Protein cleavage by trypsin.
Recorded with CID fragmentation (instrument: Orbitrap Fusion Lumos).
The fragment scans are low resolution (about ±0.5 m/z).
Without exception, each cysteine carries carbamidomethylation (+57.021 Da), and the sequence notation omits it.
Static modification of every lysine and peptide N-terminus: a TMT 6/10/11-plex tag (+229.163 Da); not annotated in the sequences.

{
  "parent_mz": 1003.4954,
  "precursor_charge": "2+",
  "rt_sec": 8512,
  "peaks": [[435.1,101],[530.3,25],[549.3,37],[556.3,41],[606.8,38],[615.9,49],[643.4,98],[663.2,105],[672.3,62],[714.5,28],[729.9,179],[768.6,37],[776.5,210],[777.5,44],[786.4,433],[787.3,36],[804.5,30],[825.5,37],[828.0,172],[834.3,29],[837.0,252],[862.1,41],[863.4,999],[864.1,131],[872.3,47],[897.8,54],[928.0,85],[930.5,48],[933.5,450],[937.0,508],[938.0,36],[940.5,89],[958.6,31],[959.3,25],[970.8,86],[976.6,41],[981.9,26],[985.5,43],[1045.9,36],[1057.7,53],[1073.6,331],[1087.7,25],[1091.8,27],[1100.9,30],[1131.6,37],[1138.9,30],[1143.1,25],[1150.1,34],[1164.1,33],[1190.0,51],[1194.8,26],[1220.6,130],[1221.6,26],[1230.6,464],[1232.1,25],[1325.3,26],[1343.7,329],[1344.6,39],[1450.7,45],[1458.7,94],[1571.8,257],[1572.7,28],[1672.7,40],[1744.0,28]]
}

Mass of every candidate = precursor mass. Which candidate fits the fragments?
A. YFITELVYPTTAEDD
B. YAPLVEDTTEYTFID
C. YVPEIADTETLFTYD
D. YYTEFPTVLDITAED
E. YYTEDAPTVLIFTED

Option D: YYTEFPTVLDITAED.

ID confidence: almost certain, 99%
Matched peaks:
435.1 → y4
663.2 → y6
776.5 → y7
976.6 → y9
1073.6 → y10
1220.6 → y11
1450.7 → y13
556.3 → b2
786.4 → b4
933.5 → b5
1131.6 → b7
1230.6 → b8
1343.7 → b9
1458.7 → b10
1571.8 → b11
1744.0 → b13
530.3 → y5-H2O
958.6 → y9-H2O
777.5 → y7 iso1
787.3 → b4 iso1
1221.6 → y11 iso1
1344.6 → b9 iso1
1572.7 → b11 iso1